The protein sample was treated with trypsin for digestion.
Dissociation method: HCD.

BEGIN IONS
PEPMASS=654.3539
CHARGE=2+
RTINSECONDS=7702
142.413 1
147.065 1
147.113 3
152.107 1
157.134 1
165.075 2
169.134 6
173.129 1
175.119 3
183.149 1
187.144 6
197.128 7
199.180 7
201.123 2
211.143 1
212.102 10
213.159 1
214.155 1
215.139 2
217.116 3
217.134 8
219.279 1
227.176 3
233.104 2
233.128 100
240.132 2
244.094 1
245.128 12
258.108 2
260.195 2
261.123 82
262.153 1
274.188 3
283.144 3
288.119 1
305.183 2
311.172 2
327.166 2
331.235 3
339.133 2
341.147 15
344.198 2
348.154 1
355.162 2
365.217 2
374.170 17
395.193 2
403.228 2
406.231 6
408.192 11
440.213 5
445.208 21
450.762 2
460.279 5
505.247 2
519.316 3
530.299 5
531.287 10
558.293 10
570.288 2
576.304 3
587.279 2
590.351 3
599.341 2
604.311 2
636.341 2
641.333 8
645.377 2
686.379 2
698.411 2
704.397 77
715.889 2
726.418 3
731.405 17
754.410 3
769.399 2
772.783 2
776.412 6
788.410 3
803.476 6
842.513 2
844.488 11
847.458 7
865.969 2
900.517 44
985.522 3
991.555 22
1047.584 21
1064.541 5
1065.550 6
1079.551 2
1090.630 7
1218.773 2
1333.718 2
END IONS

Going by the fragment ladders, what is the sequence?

The precursor m/z of 654.3539 at charge 2+ translates to a neutral mass of 1306.693 Da.

y series, read from the C-terminus, starting from water plus a proton (19.018):
y1 147.113: +128.095 = K
y2 260.195: +113.082 = L/I
y3 331.235: +71.040 = A
y4 460.279: +129.044 = E
y6 704.397: +244.118 = a gap that could be F + P, or L/I + M
y7 803.476: +99.079 = V
y8 900.517: +97.041 = P
y9 1047.584: +147.067 = F
Whole peptide (MH+) minus the last y ion: 260.12 = a gap that could be L/I + M(+15.99), or P + Y

b ladder, read from the N-terminal end, beginning with a proton (1.007):
b2 261.123: +260.116 = a gap that could be L/I + M(+15.99), or P + Y
b3 408.192: +147.069 = F
b4 505.247: +97.055 = P
b5 604.311: +99.064 = V

These singly charged ions give only part of the sequence: [260.116 Da]FPV[244.118 Da]EALK. Leu and Ile weigh the same, so both are written L.

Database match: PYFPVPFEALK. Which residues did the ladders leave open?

- PY: calculated 260.116, observed 260.116
- PF: calculated 244.121, observed 244.118
Calculated mass 1306.696 Da; observed 1306.693 Da.

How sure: secure
Identified fragments: 147.11 [y(1)]; 260.20 [y(2)]; 331.24 [y(3)]; 460.28 [y(4)]; 704.40 [y(6)]; 803.48 [y(7)]; 900.52 [y(8)]; 450.76 [y(8)^2]; 1047.58 [y(9)]; 261.12 [b(2)]; 408.19 [b(3)]; 505.25 [b(4)]; 604.31 [b(5)]; 686.38 [y(6)-H2O]; 233.13 [a(2)]; 169.13 [internal-PV-CO]; 197.13 [internal-PV]; 217.13 [internal-FP-CO]; 245.13 [internal-FP]; 344.20 [internal-FPV]; 348.15 [internal-FEA]; 374.17 [internal-PFE]; 445.21 [internal-PFEA]; 558.29 [internal-PFEAL]; 570.29 [internal-PVPFE]; 641.33 [internal-PVPFEA]